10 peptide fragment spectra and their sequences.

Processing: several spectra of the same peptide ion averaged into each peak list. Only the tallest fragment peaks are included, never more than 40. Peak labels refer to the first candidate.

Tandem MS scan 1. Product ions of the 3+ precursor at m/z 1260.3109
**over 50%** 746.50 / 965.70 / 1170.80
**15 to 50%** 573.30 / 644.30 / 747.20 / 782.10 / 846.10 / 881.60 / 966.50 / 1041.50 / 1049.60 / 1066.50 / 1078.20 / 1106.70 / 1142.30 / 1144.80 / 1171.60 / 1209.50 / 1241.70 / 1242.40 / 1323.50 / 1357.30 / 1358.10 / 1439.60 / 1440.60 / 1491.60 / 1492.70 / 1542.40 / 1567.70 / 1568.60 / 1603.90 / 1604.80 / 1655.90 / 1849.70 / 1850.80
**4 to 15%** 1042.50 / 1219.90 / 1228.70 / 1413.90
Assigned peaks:
y17(2+)	746.50
y29(2+)	1170.80
y23(2+)	965.70
y27(2+)	1106.70
y5	573.30
y17	1491.60
y32(2+)	1357.30
y11	1041.50
b38(2+)	1603.90
b14	1439.60
y18(2+)	782.10
b20	1849.70
y25(2+)	1049.60
y36(2+)	1542.40
b16 iso1	1568.60
b16	1567.70
y26(2+)	1078.20
y15	1323.50
y38(2+)	1655.90
b20 iso1	1850.80
b26(2+)	1144.80
y17 iso1	1492.70
y21(2+)	881.60
b14 iso1	1440.60
y13	1209.50
y6	644.30
y20(2+)	846.10
b11	1066.50
y28(2+)	1142.30
y33(2+)	1413.90
y11 iso1	1042.50
y30(2+)	1219.90
b28(2+)	1228.70
Top candidate: ALANVNIGSLIC[Carbamidomethyl]NVGAGGPAPAAGAAPAGGPAPSAAAAPAEEK (prob. 0.90)
Modified residues: carbamidomethylation on C12
Monoisotopic mass: 3777.9108 Da
Intensity explained: 90%
Species: Rattus norvegicus

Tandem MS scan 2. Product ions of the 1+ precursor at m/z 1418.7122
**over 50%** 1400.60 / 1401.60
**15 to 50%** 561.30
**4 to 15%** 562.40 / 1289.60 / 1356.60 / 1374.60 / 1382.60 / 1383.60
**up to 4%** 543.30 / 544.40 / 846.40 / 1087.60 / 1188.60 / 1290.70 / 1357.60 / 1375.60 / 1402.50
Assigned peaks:
parent-H2O	1400.60
y5	561.30
y12	1289.60
y5 iso1	562.40
y12 iso1	1290.70
Top candidate: ETTIQGLDGLSER (prob. 0.90)
Modified residues: none
Monoisotopic mass: 1417.7049 Da
Intensity explained: 64%
Species: Rattus norvegicus

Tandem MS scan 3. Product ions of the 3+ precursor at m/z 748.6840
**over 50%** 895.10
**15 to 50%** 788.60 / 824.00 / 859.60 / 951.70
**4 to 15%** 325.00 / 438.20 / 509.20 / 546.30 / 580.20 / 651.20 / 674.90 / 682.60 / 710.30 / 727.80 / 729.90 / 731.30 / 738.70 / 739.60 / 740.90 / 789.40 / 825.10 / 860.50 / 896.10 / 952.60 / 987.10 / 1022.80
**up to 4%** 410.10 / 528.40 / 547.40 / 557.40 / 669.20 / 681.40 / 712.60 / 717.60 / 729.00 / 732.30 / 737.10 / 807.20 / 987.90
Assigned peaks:
y17(2+)	895.10
y16(2+)	859.60
y14(2+)	788.60
y18(2+)	951.70
y15(2+)	824.00
y12(2+)	710.30
b5-H2O	438.20
b6-H2O	509.20
y11(2+)	674.90
y19(2+)	987.10
Top candidate: EAAALAAAGVALEDDEEDDGRR (prob. 0.90)
Modified residues: none
Monoisotopic mass: 2243.0302 Da
Intensity explained: 64%

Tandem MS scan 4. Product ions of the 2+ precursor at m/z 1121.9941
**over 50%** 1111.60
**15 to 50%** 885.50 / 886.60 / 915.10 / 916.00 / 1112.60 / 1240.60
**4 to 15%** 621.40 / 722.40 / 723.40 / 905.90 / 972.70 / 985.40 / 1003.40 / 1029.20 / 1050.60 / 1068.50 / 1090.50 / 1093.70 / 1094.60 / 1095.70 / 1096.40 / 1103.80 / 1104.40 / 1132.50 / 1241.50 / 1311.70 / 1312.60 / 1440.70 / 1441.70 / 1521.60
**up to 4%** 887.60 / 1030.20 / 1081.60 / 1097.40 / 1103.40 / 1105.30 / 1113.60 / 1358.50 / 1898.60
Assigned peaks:
y9	1111.60
y16(2+)	915.10
y9 iso1	1112.60
y10	1240.60
y15(2+)	886.60
y7	885.50
y17(2+)	972.70
y6	722.40
y18(2+)	1029.20
y10 iso1	1241.50
y11	1311.70
y9-NH3	1094.60
y12	1440.70
y9-H2O	1093.70
b10	1003.40
a11	1104.40
y5	621.40
y11 iso1	1312.60
b14	1521.60
y12 iso1	1441.70
b11	1132.50
y16-H2O(2+)	905.90
y9-NH3 iso1	1095.70
y6 iso1	723.40
b10-H2O	985.40
b13	1358.50
Top candidate: DALDGPSM[Oxidation]EAEPEYTFEGLR (prob. 0.99)
Modified residues: oxidation on M8
Monoisotopic mass: 2241.9736 Da
Intensity explained: 85%
Species: Rattus norvegicus

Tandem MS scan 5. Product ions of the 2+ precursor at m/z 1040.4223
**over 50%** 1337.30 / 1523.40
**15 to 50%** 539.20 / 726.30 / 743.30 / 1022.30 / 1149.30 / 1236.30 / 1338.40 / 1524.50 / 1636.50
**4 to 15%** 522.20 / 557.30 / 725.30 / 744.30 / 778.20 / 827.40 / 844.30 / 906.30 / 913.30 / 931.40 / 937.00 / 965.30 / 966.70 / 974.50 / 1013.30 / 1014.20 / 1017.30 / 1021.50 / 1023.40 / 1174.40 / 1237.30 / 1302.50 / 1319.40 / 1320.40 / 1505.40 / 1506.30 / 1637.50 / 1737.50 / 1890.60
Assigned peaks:
y13	1337.30
y14	1523.40
b6	743.30
y12	1236.30
y14 iso1	1524.50
b6-NH3	726.30
y13 iso1	1338.40
b5-H2O	539.20
y11	1149.30
y15	1636.50
b5	557.30
b11	1302.50
y14-H2O	1505.40
b7	844.30
y8	778.20
y13-H2O	1319.40
b6-H2O	725.30
y9	906.30
b8	931.40
y12 iso1	1237.30
b10	1174.40
b7-NH3	827.40
y15 iso1	1637.50
b17	1890.60
b6 iso1	744.30
y14-H2O iso1	1506.30
y16	1737.50
b8-H2O	913.30
y10-NH3	1017.30
Top candidate: DNLTLWTSDQQDDDGGEGN (prob. 0.99)
Modified residues: none
Monoisotopic mass: 2078.8301 Da
Intensity explained: 84%
Species: Rattus norvegicus

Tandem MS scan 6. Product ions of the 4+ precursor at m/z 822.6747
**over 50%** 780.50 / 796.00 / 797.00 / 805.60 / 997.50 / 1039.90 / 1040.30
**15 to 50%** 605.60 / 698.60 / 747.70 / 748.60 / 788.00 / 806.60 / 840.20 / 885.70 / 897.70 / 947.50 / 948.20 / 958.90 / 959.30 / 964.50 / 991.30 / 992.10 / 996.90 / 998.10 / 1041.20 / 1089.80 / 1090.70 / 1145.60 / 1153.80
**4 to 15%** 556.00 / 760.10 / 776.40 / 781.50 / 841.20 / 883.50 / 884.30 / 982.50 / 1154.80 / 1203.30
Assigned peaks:
y18(2+)	1040.30
y26(3+)	997.50
b15(2+)	805.60
y17(2+)	996.90
y19(2+)	1089.80
y14(2+)	840.20
b16(2+)	885.70
y20(2+) or b21-H2O(2+)	1153.80
b11(2+)	605.60
y15(2+)	897.70
b13(2+)	698.60
y8	964.50
b10(2+)	556.00
y13(2+)	760.10
b9	982.50
b8	883.50
y21(2+)	1203.30
Top candidate: GLKDNFAHVQVSVVDC[Carbamidomethyl]PDLTKEPFTFPVK (prob. 0.90)
Modified residues: carbamidomethylation on C16
Monoisotopic mass: 3286.6696 Da
Intensity explained: 44%
Species: Rattus norvegicus

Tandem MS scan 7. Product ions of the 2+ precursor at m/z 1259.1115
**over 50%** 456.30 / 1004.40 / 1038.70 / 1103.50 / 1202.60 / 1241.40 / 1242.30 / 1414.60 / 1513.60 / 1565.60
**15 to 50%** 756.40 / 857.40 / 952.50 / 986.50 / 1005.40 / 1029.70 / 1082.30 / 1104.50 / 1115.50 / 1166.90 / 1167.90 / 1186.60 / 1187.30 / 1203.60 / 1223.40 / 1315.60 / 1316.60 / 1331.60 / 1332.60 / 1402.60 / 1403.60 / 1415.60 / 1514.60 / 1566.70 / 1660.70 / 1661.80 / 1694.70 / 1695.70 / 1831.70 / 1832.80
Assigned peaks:
y9	1004.40
y10	1103.50
b14	1513.60
y14	1565.60
b13	1414.60
y4	456.30
y18(2+)	1038.70
y11	1202.60
b14 iso1	1514.60
y8	857.40
y9 iso1	1005.40
y14 iso1	1566.70
y10 iso1	1104.50
b13 iso1	1415.60
y13	1402.60
b12	1315.60
y15	1694.70
y21(2+)	1166.90
y19(2+)	1082.30
y12	1331.60
b15	1660.70
b9	952.50
b11	1186.60
y11 iso1	1203.60
y13 iso1	1403.60
y15 iso1	1695.70
b17	1832.80
b10	1115.50
b15 iso1	1661.80
y7	756.40
y22(2+)	1223.40
b12 iso1	1316.60
y16	1831.70
y12 iso1	1332.60
y18-H2O(2+)	1029.70
y9-H2O	986.50
Top candidate: ALGISPFHEYAEVVFTANDSGHR (prob. 0.99)
Modified residues: none
Monoisotopic mass: 2516.2084 Da
Intensity explained: 88%
Species: Rattus norvegicus

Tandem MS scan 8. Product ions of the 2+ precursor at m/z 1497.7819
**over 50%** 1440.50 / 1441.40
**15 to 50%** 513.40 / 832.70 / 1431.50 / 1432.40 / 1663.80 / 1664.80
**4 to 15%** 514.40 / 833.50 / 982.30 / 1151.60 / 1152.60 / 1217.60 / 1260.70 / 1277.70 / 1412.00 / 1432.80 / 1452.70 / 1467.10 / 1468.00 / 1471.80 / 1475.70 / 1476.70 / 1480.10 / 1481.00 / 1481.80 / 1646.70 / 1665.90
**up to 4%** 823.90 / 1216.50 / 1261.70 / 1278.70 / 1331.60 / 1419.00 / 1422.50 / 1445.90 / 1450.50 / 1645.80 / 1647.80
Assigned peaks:
y27(2+)	1440.50
y4	513.40
y14	1663.80
y14(2+)	832.70
y14 iso1	1664.80
y27-H2O(2+)	1431.50
y8 or y17(2+)	982.30
y4 iso1	514.40
y11	1277.70
y14-NH3	1646.70
y26(2+)	1412.00
y11 iso1	1278.70
y14-NH3 iso1	1647.80
b14	1331.60
b13	1216.50
y14-H2O	1645.80
Top candidate: DGSASGTTLLEALDC[Carbamidomethyl]ILPPTRPTDKPLR (prob. 0.90)
Modified residues: carbamidomethylation on C15
Monoisotopic mass: 2993.5492 Da
Intensity explained: 56%
Species: Rattus norvegicus

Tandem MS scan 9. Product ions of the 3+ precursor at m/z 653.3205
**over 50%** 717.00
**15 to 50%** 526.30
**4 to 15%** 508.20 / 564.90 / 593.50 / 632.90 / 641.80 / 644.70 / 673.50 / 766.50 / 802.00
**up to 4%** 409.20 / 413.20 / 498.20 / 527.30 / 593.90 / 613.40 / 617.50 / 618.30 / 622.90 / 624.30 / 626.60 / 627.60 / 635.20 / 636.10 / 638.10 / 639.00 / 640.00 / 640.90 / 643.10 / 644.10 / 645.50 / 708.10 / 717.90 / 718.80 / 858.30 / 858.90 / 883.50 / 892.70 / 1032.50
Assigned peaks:
y12(2+)	717.00
b5	526.30
y10(2+)	593.50
y13(2+)	766.50
y14(2+)	802.00
y9(2+)	564.90
y11(2+)	673.50
b5 iso1	527.30
b16-H2O(2+)	883.50
b4-H2O	409.20
Top candidate: EIIAVSC[Carbamidomethyl]GPPQC[Carbamidomethyl]QETIR (prob. 0.90)
Modified residues: carbamidomethylation on C7 and carbamidomethylation on C12
Monoisotopic mass: 1956.9397 Da
Intensity explained: 68%
Species: Rattus norvegicus

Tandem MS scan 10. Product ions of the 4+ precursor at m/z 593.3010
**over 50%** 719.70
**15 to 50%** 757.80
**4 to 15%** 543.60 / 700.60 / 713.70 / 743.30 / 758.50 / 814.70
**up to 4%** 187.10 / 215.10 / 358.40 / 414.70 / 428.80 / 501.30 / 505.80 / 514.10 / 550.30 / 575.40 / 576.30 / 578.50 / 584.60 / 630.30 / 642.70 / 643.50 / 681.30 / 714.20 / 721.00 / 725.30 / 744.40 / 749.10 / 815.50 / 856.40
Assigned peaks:
y19(3+)	719.70
y13(2+)	757.80
y14(3+) or b10(2+)	543.60
y14(2+)	814.70
b7	743.30
y12(2+)	700.60
y13(3+)	505.80
b2	215.10
b7 iso1	744.40
Top candidate: DVDKDGLLDDEEFALANHLIK (prob. 0.99)
Modified residues: none
Monoisotopic mass: 2369.1751 Da
Intensity explained: 77%
Species: Rattus norvegicus

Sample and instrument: The sample derives from Rattus norvegicus. The experiment used CID for fragmentation. The fragment scans are low resolution (about ±0.5 m/z).